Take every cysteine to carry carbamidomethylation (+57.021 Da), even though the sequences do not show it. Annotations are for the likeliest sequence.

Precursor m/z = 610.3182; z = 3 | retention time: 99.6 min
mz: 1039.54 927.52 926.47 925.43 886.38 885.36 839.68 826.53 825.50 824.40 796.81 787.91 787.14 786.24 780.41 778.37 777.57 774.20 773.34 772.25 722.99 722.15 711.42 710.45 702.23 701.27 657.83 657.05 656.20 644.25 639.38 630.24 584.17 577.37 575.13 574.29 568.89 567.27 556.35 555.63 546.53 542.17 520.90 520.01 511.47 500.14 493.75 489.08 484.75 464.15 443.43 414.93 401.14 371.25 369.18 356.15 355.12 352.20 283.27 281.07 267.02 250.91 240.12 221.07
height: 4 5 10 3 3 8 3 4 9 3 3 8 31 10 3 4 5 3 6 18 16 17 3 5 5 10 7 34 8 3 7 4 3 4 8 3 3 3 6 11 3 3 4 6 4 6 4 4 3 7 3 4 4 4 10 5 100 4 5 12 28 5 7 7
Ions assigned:
y_2	283.27
b_3-NH3	369.18
b_4-NH3	500.14
y_10(2+)	555.63
b_5-H2O	630.24
y_5	639.38
y_12(2+)	657.05
b_6-H2O	701.27
y_6	710.45
y_6 13C	711.42
y_13(2+)	722.15
b_7-H2O	772.25
y_14(2+)	787.14
y_7	825.50
y_7 13C	826.53
b_8-H2O	885.36
y_8	926.47
y_8 13C	927.52
y_9	1039.54
Putative IDs:
1) QQEMMAALTDAIQDK[Label:2H(4)]K[Label:2H(4)] | secure
Formula: C75H121[2H]8N21O27S2; Calculated monoisotopic mass: 1827.9310 Da; Share of listed intensity explained: 37%; Cleavages seen: 10 of 15; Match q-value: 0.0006; Taxon: Homo sapiens; Order not fixed by the main ion series: M5-A6, I12-D14

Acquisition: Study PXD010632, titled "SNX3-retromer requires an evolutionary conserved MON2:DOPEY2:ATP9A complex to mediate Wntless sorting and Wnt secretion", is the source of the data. Sample: Homo sapiens. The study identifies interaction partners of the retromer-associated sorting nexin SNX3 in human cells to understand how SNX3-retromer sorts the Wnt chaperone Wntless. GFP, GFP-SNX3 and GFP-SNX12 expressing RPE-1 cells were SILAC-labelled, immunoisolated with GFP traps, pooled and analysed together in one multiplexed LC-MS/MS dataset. Recorded for this sample: strain: RPE-1; material: cell lysate; extract: GFP nanotrap immunoprecipitation; silac channels: GFP (light), GFP-SNX3 (medium), GFP-SNX12 (heavy). The digest was prepared with trypsin. The fragmentation method was CID, and the measurements were made on LTQ Orbitrap Velos. Fragment tolerance: 0.5 m/z.